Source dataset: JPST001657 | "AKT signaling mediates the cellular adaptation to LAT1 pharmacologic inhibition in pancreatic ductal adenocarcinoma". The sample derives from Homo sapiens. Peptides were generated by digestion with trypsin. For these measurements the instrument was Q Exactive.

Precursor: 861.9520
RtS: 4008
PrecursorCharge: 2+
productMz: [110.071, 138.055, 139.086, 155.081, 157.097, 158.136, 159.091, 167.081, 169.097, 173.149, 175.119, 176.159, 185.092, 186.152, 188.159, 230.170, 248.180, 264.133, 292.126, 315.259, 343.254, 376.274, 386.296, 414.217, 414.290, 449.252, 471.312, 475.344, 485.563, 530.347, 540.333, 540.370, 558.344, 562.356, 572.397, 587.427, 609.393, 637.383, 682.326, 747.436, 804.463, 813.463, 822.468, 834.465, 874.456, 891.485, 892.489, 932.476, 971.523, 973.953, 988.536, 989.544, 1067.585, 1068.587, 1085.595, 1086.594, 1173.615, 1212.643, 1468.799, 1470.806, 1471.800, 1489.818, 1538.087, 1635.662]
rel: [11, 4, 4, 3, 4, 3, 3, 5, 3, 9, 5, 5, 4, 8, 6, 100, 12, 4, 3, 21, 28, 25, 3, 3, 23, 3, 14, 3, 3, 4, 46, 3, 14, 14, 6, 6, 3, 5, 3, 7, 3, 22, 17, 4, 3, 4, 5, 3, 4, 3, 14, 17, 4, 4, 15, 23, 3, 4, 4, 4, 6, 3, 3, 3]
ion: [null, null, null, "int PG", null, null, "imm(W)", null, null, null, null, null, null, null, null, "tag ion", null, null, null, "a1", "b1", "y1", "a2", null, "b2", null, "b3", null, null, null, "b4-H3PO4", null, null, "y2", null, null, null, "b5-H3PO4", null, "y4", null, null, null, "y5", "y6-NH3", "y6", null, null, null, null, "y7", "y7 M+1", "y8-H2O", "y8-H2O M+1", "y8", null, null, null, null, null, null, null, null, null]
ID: (+229.16)-LAGS(+79.97)PPGSGQWK(+229.16)
Confidence: very high
PTMs: a TMT 6/10/11-plex tag on the N-terminus, phosphorylation on S4 and a TMT 6/10/11-plex tag on K12 | Chemical formula: C69[13C]8H122N17[15N]2O23P | Mass error: -0.8 ppm | Explained intensity: 59% | Protein: Taperin (TPRN, Q4KMQ1) | Protein positions: 238-249